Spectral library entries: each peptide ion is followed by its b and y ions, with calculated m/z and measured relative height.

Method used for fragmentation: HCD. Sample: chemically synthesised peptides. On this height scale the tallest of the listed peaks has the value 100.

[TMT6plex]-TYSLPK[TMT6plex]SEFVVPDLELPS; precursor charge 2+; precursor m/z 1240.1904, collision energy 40
1610.919/2 (b10)
1511.851/4 (b9)
1364.783/6 (b8)
1235.740/2 (b7)
1148.708/4 (b6)
961.537/14 (b13²⁺)
855.498/28 (b11²⁺)
805.963/72 (b10²⁺)
791.450/6 (b5)
756.429/100 (b9²⁺)
694.397/31 (b4)
581.313/39 (b3)
494.281/16 (b2)
331.218/21 (b1)
316.187/4 (y3)
203.103/43 (y2)

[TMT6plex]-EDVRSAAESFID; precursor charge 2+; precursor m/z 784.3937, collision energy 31
1321.659/9 (b10)
1174.590/4 (b9)
1094.548/39 (y10)
717.875/87 (b11²⁺)
661.333/100 (b10²⁺)
587.799/30 (b9²⁺)
544.283/35 (b8²⁺)
479.761/4 (b7²⁺)
474.240/78 (b2)
359.213/9 (b1)
247.129/17 (y2)

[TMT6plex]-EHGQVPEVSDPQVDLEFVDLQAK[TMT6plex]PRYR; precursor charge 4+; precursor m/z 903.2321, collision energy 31
1415.750/21 (y22²⁺)
1367.224/4 (y21²⁺)
1307.643/16 (b10)
1302.703/9 (y20²⁺)
1260.774/7 (y8)
1253.169/24 (y19²⁺)
1209.653/11 (y18²⁺)
1192.616/2 (b9)
1152.139/100 (y17²⁺)
1105.584/5 (b8)
1103.613/7 (y16²⁺)
1039.583/18 (y15²⁺)
1006.516/5 (b7)
990.049/20 (y14²⁺)
977.192/1 (y23³⁺)
944.169/24 (y22³⁺)
932.536/17 (y13²⁺)
875.994/7 (y12²⁺)
873.928/1 (b14²⁺)
868.804/3 (y20³⁺)
835.781/2 (y19³⁺)
816.415/1 (b13²⁺)
811.472/5 (y11²⁺)
806.771/3 (y18³⁺)
780.420/62 (b5)
768.428/45 (y17³⁺)
766.881/2 (b12²⁺)
737.938/1 (y10²⁺)
736.078/1 (y16³⁺)
702.852/1 (b11²⁺)
688.404/2 (y9²⁺)
681.352/28 (b4)
654.325/13 (b10²⁺)
630.891/14 (y8²⁺)
622.026/3 (y13³⁺)
596.812/2 (b9²⁺)
591.336/2 (y4)
553.293/13 (b3)
503.761/19 (b7²⁺)
496.272/5 (b2)
439.240/2 (b6²⁺)
420.929/4 (y8³⁺)
390.714/26 (b5²⁺)
359.213/2 (b1)
341.180/43 (b4²⁺)
277.150/1 (b3²⁺)
175.119/2 (y1)

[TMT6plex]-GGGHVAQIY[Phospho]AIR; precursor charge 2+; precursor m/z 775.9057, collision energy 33
1376.693/42 (b11)
1264.620/18 (y11)
1263.608/16 (b10)
1192.571/12 (b9)
1150.577/14 (y9)
1013.518/20 (y8)
949.542/31 (b8)
914.450/71 (y7)
843.412/16 (y6)
836.458/35 (b7)
715.354/20 (y5)
708.399/35 (b6)
688.850/23 (b11²⁺)
637.362/72 (b5)
632.814/34 (y11²⁺)
632.308/71 (b10²⁺)
602.270/15 (y4)
596.789/51 (b9²⁺)
538.294/61 (b4)
475.274/33 (b8²⁺)
418.732/29 (b7²⁺)
401.235/24 (b3)
359.240/15 (y3)
344.213/23 (b2)
288.203/13 (y2)
287.192/22 (b1)
175.119/100 (y1)

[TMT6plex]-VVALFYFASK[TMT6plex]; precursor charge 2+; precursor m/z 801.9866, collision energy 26
1274.735/42 (y9)
1227.698/7 (b9)
1175.666/34 (y8)
1140.666/16 (b8)
1104.629/27 (y7)
1069.628/18 (b7)
991.545/62 (y6)
922.560/35 (b6)
844.477/68 (y5)
759.497/71 (b5)
681.413/54 (y4)
612.428/88 (b4)
534.345/46 (y3)
499.344/72 (b3)
463.308/47 (y2)
428.307/74 (b2)
376.276/31 (y1)
329.239/100 (b1)

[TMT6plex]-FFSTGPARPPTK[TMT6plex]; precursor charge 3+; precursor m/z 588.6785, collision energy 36
1387.790/2 (y11)
1240.721/3 (y10)
1153.689/2 (y9)
1093.599/3 (b8)
1052.641/3 (y8)
995.620/2 (y7)
937.498/10 (b7)
866.461/1 (b6)
769.408/32 (b5)
712.387/12 (b4)
694.398/39 (y11²⁺)
671.429/100 (y4)
620.864/16 (y10²⁺)
611.339/11 (b3)
595.830/1 (b9²⁺)
577.348/8 (y9²⁺)
574.376/33 (y3)
547.303/64 (b8²⁺)
526.824/8 (y8²⁺)
524.307/13 (b2)
498.314/4 (y7²⁺)
477.323/8 (y2)
414.269/3 (y5²⁺)
377.239/25 (b1)
376.276/14 (y1)
336.218/35 (y4²⁺)
287.692/10 (y3²⁺)

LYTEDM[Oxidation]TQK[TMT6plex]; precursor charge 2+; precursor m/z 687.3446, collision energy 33
1097.535/41 (y7)
996.487/23 (y6)
867.444/53 (y5)
752.417/29 (y4)
630.803/18 (y8²⁺)
605.382/89 (y3)
549.271/39 (y7²⁺)
504.334/73 (y2)
434.226/19 (y5²⁺)
378.202/23 (b3)
376.712/16 (y4²⁺)
376.276/100 (y1)
277.155/59 (b2)

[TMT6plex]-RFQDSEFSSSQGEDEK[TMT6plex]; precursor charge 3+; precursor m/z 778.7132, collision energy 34
1558.707/3 (y12)
1400.664/3 (b10)
1342.632/2 (y10)
1313.632/3 (b9)
1226.600/5 (b8)
1195.564/6 (y9)
1139.568/4 (b7)
1108.532/9 (y8)
1021.500/13 (y7)
992.500/12 (b6)
979.932/5 (b15²⁺)
934.468/11 (y6)
915.411/16 (b14²⁺)
863.457/2 (b5)
857.897/16 (b13²⁺)
806.409/100 (y5)
793.376/17 (b12²⁺)
776.425/19 (b4)
764.865/46 (b11²⁺)
749.388/21 (y4)
700.836/23 (b10²⁺)
671.820/2 (y10²⁺)
661.398/3 (b3)
657.320/29 (b9²⁺)
620.345/53 (y3)
613.804/38 (b8²⁺)
598.286/2 (y9²⁺)
570.288/36 (b7²⁺)
533.340/2 (b2)
511.254/4 (y7²⁺)
505.318/60 (y2)
496.754/47 (b6²⁺)
467.738/4 (y6²⁺)
432.232/8 (b5²⁺)
388.716/79 (b4²⁺)
386.271/6 (b1)
376.276/48 (y1)
331.203/5 (b3²⁺)
267.173/1 (b2²⁺)
193.639/2 (b1²⁺)

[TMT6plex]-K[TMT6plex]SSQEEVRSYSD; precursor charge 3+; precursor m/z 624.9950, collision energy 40
1286.550/10 (y11)
1199.517/7 (y10)
1147.636/2 (b6)
1112.485/3 (y9)
1018.593/1 (b5)
984.427/7 (y8)
855.384/10 (y7)
745.422/1 (b9²⁺)
726.342/34 (y6)
701.906/1 (b8²⁺)
627.273/7 (y5)
623.856/32 (b7²⁺)
587.428/4 (b1)
574.322/100 (b6²⁺)
509.800/45 (b5²⁺)
445.279/22 (b4²⁺)
384.140/2 (y3)
381.250/15 (b3²⁺)
337.734/13 (b2²⁺)
294.218/14 (b1²⁺)
221.077/28 (y2)
134.045/8 (y1)

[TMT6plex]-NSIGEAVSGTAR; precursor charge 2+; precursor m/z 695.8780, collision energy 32
1216.637/28 (b11)
1145.600/19 (b10)
1047.543/55 (y11)
1044.552/12 (b9)
987.531/22 (b8)
960.511/41 (y10)
900.499/58 (b7)
847.427/94 (y9)
801.430/100 (b6)
790.405/12 (y8)
730.393/88 (b5)
661.363/67 (y7)
601.351/23 (b4)
590.326/14 (y6)
544.329/57 (b3)
491.257/22 (y5)
431.245/79 (b2)
404.225/14 (y4)
347.204/3 (y3)
344.213/71 (b1)
331.185/3 (y7²⁺)
246.156/9 (y2)
175.119/86 (y1)

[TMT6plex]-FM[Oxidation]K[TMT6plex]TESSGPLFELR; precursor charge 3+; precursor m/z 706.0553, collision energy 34
1235.627/3 (y11)
1134.579/4 (y10)
1005.536/10 (y9)
971.523/3 (b13²⁺)
918.504/6 (y8)
914.981/12 (b12²⁺)
870.464/5 (y13²⁺)
850.460/7 (b11²⁺)
831.472/6 (y7)
796.946/5 (y12²⁺)
776.926/12 (b10²⁺)
774.451/4 (y6)
720.384/2 (b9²⁺)
677.398/1 (y5)
671.857/17 (b8²⁺)
643.347/5 (b7²⁺)
599.831/4 (b6²⁺)
564.314/2 (y4)
556.315/10 (b5²⁺)
491.793/3 (b4²⁺)
441.270/3 (b3²⁺)
417.246/2 (y3)
387.729/1 (y6²⁺)
377.239/12 (b1)
339.203/1 (y5²⁺)
288.203/100 (y2)
175.119/40 (y1)

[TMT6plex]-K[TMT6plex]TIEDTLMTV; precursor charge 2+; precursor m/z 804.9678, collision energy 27
1390.802/4 (b8)
1259.761/5 (b7)
1146.677/2 (b6)
1045.629/3 (b5)
801.560/2 (b3)
746.428/73 (b9²⁺)
695.904/100 (b8²⁺)
630.384/83 (b7²⁺)
587.428/1 (b1)
573.842/22 (b6²⁺)
523.318/31 (b5²⁺)
350.174/5 (y3)
219.134/11 (y2)

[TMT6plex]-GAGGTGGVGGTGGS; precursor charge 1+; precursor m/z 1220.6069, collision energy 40
1058.543/2 (b12)
1001.521/3 (b11)
900.474/10 (b10)
843.452/16 (b9)
786.431/18 (b8)
687.362/100 (b7)
630.341/46 (b6)
573.319/30 (b5)
472.272/40 (b4)
415.250/35 (b3)
358.229/43 (b2)
321.140/1 (y4)
287.192/51 (b1)
163.071/1 (y2)
106.050/1 (y1)